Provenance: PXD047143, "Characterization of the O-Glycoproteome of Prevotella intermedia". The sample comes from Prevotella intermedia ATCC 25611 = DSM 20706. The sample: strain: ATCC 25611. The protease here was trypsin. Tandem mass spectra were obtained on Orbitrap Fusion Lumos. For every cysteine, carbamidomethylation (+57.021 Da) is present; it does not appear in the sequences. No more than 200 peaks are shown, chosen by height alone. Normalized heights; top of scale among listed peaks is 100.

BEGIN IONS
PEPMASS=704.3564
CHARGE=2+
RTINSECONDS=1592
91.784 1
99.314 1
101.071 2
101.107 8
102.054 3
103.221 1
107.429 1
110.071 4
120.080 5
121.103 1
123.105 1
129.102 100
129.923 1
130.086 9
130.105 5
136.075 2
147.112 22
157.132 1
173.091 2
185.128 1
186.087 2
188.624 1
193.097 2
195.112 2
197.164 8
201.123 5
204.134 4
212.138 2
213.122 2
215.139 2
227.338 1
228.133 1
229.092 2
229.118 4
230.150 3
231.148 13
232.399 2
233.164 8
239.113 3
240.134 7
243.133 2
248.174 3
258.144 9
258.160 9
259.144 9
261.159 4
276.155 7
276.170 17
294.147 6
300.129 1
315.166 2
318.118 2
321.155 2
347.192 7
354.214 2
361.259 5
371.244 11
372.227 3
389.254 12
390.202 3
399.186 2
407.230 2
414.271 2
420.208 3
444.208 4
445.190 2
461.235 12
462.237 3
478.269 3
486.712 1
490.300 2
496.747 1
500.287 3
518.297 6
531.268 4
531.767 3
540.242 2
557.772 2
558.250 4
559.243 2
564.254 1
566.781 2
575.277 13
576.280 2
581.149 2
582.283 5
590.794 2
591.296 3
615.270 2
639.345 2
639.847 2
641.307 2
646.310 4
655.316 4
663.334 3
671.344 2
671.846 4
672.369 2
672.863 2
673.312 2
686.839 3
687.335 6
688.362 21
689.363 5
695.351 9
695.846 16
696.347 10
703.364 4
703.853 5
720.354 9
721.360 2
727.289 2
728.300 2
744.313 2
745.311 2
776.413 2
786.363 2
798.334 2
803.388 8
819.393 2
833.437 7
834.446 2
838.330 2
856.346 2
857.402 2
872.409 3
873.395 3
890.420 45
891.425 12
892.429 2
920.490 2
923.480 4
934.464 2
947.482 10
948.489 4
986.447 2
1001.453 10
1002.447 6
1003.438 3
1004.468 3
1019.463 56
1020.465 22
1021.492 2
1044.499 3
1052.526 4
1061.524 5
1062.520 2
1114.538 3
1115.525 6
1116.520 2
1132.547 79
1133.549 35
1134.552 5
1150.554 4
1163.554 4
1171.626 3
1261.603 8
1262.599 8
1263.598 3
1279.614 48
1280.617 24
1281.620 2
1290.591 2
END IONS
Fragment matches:
* 101.107 = a1+
* 102.054 = imm E
* 120.080 = imm F
* 129.102 = y1-H2O+
* 130.086 = y1-NH3+
* 130.105 = y1-H2O+ iso1
* 147.112 = y1+
* 186.087 = internal NA
* 201.123 = internal DL-CO
* 215.139 = internal IE-CO
* 228.133 = internal LN
* 229.092 = internal NN
* 229.118 = internal DL
* 233.164 = internal FI-CO
* 243.133 = internal IE
* 248.174 = a2+
* 258.144 = y2-H2O+
* 258.160 = b2-H2O+
* 259.144 = b2-NH3+
* 261.159 = internal FI
* 276.155 = y2+
* 276.170 = b2+
* 300.129 = internal NNA
* 347.192 = y3+
* 361.259 = a3+
* 371.244 = b3-H2O+
* 372.227 = b3-NH3+
* 389.254 = b3+
* 390.202 = internal FIE
* 444.208 = y4-NH3+
* 445.190 = internal IESD
* 461.235 = y4+
* 462.237 = y4+ iso1
* 490.300 = a4+
* 500.287 = b4-H2O+
* 518.297 = b4+
* 531.268 = b9++
* 531.767 = b9++ iso1
* 558.250 = y5-NH3+
* 566.781 = b10++
* 575.277 = y5+
* 576.280 = y5+ iso1
* 688.362 = y6+
* 689.363 = y6+ iso1
* 695.351 = parent-H2O++
* 695.846 = parent-NH3++
* 696.347 = parent-NH3++ iso1
* 720.354 = b6+
* 721.360 = b6+ iso1
* 786.363 = y7-NH3+
* 803.388 = y7+
* 833.437 = b7+
* 834.446 = b7+ iso1
* 872.409 = y8-H2O+
* 873.395 = y8-NH3+
* 890.420 = y8+
* 891.425 = y8+ iso1
* 892.429 = y8+ iso2
* 947.482 = b8+
* 948.489 = b8+ iso1
* 1001.453 = y9-H2O+
* 1019.463 = y9+
* 1020.465 = y9+ iso1
* 1044.499 = b9-NH3+
* 1061.524 = b9+
* 1062.520 = b9+ iso1
* 1115.525 = b10-NH3+
* 1116.520 = b10-NH3+ iso1
* 1261.603 = b11+
* 1262.599 = y11-NH3+
* 1263.598 = y11-NH3+ iso1
* 1279.614 = y11+
* 1280.617 = y11+ iso1
* 1281.620 = y11+ iso2
Candidate peptides:
* KFIESDLNNAEK - secure, 99%
Modified residues: none; Formula: C61H98N16O22; Calculated monoisotopic mass: 1406.7042 Da; Mass error: -4.2 ppm; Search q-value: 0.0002; Precursor neutral mass: 1406.698 Da